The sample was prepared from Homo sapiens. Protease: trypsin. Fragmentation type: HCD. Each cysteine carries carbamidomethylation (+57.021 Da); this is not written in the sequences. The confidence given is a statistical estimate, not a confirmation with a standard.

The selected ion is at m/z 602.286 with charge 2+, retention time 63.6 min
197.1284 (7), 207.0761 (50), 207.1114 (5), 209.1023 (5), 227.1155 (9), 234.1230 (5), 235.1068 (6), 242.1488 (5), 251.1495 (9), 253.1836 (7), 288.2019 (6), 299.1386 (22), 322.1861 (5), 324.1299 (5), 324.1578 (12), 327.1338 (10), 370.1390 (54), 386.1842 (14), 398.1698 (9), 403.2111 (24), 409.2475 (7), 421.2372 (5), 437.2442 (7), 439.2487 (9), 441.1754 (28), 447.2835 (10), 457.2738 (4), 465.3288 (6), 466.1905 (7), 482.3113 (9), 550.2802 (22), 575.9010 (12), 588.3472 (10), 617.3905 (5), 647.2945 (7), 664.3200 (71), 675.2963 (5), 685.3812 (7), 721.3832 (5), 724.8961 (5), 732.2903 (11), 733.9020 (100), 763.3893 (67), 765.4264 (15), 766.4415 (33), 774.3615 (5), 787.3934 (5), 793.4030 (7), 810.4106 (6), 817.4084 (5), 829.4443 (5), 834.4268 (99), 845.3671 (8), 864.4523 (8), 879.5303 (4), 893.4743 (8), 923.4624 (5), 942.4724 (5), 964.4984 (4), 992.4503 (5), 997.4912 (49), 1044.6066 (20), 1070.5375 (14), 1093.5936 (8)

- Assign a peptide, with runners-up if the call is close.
  [Carbamyl]-YYAVNFPMR
How sure: high, 99%

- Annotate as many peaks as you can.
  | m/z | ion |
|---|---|
| 403.2111 | y3 |
| 550.2802 | y4 |
| 664.3200 | y5 |
| 763.3893 | y6 |
| 834.4268 | y7 |
| 997.4912 | y8 |
| 207.0761 | b1 |
| 370.1390 | b2 |
| 441.1754 | b3 |
| 386.1842 | y3-NH3 |
| 647.2945 | y5-NH3 |
| 207.1114 | int(YA-CO) |
| 235.1068 | int(YA) |

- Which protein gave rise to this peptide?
  Histone deacetylase 2 (HDAC2, Q92769), residues 222 to 230.

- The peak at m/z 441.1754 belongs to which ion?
  m/z 441.1754 is b3: the first 3 residues (YYA), charge 1+.